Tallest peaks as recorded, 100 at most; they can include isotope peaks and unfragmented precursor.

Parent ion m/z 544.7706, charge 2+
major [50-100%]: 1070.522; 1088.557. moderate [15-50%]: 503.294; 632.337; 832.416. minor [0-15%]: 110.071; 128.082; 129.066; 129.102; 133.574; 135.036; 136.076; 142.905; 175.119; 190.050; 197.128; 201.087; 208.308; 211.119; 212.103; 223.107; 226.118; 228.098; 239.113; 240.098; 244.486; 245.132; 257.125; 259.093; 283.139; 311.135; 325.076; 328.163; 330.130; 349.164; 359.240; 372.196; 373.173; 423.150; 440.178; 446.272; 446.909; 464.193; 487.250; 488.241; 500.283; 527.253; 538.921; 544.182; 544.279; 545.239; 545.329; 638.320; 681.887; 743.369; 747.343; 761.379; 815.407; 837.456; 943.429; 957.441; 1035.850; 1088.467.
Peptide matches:
1. QQAEEGSARL - secure, 99%
PTMs: none; Formula: C43H73N15O18; Protein match: Protein LYRIC (MTDH, Q86UE4); Residues: 12-21; Species: Homo sapiens
Annotated peaks: 832.416: y8, 632.337: y6, 503.294: y5, 761.379: y7, 240.098: b2-NH3, 957.441: b9, 311.135: b3-NH3, 440.178: b4-NH3, 239.113: b2-H2O, 743.369: y7-H2O, 359.240: y3, 257.125: b2, 330.130: AEE internal, 446.272: y4, 328.163: b3

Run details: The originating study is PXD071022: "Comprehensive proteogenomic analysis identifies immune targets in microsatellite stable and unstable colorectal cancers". This sample is of Homo sapiens origin. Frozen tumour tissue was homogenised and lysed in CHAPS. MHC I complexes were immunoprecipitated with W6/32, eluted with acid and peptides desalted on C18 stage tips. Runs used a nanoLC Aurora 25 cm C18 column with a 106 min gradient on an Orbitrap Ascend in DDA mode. The sample: material: primary tumor tissue (colon); clinical group: mucinous adenocarcinoma; extract: HLA class I peptides (W6/32 immunoprecipitation). The spectra come from peptides that were not subjected to protease digestion. Measurements were performed with Orbitrap Ascend as the instrument.